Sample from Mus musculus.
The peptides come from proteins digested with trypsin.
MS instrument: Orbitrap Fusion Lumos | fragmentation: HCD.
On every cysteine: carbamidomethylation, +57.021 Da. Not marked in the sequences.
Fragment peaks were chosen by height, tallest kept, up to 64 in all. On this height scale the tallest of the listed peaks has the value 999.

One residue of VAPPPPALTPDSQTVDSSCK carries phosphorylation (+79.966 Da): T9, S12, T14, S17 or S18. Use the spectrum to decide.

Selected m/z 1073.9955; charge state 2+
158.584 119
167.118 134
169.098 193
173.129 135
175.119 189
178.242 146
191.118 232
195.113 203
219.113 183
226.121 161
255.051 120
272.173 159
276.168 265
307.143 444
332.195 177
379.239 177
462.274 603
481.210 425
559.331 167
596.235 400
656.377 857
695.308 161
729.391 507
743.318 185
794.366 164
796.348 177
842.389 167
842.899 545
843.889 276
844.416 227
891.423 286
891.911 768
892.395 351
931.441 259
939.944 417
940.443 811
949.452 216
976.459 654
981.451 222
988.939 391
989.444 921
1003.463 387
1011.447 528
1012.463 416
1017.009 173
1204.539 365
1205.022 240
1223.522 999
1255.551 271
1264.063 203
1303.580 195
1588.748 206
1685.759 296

The peptide is VAPPPPALT(+79.97)PDSQTVDSSCK, with the modification on T9. T9 fits y9 at 1011.447 and y11 at 1223.522; the alternative, S12, fails to. y7 at 796.348, y9 at 1011.447 and y11 at 1223.522: consistent with T9, not with T14. Looking at y4 at 481.210, y9 at 1011.447 and y11 at 1223.522, the match is with T9, not with S17.

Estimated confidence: very high
Ions assigned: y2 307.14; int PPAL 379.24; b5 462.27; y4 481.21; b6 559.33; y5 596.24; y6 695.31; y15-H3PO4^2 794.37; y7 796.35; y16-H3PO4^2 842.90; y17-H3PO4^2 891.42; y18-H3PO4^2 939.94; y18-H3PO4^2 isotope 940.44; y18^2 988.94; y9 1011.45; y11 1223.52